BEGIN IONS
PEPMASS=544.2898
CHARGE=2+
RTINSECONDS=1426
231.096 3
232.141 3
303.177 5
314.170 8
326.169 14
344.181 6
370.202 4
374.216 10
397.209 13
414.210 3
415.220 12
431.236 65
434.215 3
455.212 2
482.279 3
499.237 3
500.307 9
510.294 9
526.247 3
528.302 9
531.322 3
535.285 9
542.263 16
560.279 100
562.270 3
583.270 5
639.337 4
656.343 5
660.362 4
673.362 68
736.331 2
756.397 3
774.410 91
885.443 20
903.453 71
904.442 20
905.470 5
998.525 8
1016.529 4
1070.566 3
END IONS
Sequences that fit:
  ALETLEGAAGR | 99%
Modified residues: none
Monoisotopic mass: 1086.5669 Da
Mass error: -1.7 ppm
Share of listed intensity explained: 90%
Bond coverage: 9 of 10
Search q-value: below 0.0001
Measured neutral mass: 1086.565 Da
Order not fixed by the main ion series: G10-R11
Peak assignments: 231.096 (int(ET)) | 232.141 (y2) | 303.177 (y3) | 314.170 (b3) | 326.169 (int(LET-H2O)) | 344.181 (int(LET)) | 374.216 (y4) | 397.209 (b4-H2O) | 414.210 (y5-NH3) | 415.220 (b4) | 431.236 (y5) | 500.307 (a5) | 510.294 (b5-H2O) | 528.302 (b5) | 535.285 (precursor-H2O++) | 542.263 (y6-H2O) | 560.279 (y6) | 639.337 (b6-H2O) | 673.362 (y7) | 756.397 (y8-H2O) | 774.410 (y8) | 885.443 (y9-H2O) | 903.453 (y9) | 998.525 (y10-H2O) | 1016.529 (y10)

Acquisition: Sample origin: Caulobacter vibrioides NA1000. Sample conditions: strain: NA1000; medium: PYE. Peptides were produced with trypsin as the protease. Measured on timsTOF Pro.